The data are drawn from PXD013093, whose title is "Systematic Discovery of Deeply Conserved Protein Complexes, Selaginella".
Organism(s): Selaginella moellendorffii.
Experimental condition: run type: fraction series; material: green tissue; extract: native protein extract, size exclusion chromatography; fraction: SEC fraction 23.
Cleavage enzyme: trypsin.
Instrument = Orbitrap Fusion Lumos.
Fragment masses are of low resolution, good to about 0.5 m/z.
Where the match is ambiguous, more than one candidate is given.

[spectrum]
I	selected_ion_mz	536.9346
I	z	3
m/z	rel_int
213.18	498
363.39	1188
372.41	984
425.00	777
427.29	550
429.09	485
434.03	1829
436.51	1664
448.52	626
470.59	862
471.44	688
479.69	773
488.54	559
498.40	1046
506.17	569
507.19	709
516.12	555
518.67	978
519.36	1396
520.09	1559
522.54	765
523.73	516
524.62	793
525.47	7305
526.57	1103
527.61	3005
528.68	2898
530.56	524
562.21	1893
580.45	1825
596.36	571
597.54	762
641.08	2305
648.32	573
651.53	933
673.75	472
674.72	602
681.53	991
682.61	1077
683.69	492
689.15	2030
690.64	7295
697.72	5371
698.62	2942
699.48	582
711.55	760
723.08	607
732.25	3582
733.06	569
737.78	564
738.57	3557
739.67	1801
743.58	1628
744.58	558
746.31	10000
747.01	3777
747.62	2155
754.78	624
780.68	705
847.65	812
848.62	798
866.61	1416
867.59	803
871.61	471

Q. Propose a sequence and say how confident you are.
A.
* HLVETYQSEEFVK, probability 99%

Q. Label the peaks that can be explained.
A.
* 363.39 = b6-H2O++
* 372.41 = b6++
* 434.03 = y7++
* 436.51 = b7++
* 522.54 = y4+
* 580.45 = b5+
* 651.53 = y5+
* 682.61 = b11++
* 732.25 = b12++
* 738.57 = y6+
* 739.67 = y6+ 13C
* 743.58 = b6+
* 744.58 = b6+ 13C
* 866.61 = y7+
* 867.59 = y7+ 13C
* 871.61 = b7+